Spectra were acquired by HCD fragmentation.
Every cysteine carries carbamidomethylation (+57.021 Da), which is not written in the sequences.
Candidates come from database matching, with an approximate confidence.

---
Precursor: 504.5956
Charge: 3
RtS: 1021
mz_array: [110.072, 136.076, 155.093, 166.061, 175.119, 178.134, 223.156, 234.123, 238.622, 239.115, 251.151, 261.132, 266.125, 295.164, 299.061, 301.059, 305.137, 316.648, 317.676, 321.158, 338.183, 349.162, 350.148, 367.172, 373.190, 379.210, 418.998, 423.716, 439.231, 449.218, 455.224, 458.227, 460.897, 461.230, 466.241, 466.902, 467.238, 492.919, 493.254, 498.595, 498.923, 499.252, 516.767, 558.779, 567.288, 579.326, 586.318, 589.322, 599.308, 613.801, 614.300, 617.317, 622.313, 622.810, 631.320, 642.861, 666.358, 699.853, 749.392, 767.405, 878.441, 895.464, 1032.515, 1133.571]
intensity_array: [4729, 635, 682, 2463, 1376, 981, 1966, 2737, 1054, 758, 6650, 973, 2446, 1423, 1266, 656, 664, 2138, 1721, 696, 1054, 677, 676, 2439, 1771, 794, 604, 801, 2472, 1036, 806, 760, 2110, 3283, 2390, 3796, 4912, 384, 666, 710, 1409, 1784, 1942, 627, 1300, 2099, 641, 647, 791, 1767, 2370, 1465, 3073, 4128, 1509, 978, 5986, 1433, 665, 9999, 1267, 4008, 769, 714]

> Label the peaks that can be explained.
y6	767.41
b2	251.15
y5	666.36
y11^3+i	467.24
immonium H	110.07
y10-17^2	622.81
y7	895.46
y11^3	466.90
y10-18^2	622.31
y7-18^2	439.23
int HQ	266.13
int HQT	367.17
y3	466.24
y4	579.33
a2	223.16
y8^2	516.77
b6^2	373.19
y10^2	631.32
b5	617.32
y11^2	699.85
p-17^3	498.92
y1	175.12
y9^2	567.29
y7-17	878.44
y2	338.18
y3-17	449.22
b7^2	423.72
b3	379.21
b5-18	599.31
y8	1032.52
b8-18^2	458.23
int TH	239.12
y9	1133.57
p-18^3	498.60
y2-17	321.16
int HQT-18	349.16
y6-18	749.39
a5	589.32
immonium Y	136.08
y9-17^2	558.78

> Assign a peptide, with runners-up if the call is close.
* LHQTHQTSLQYR (confidence 0.99)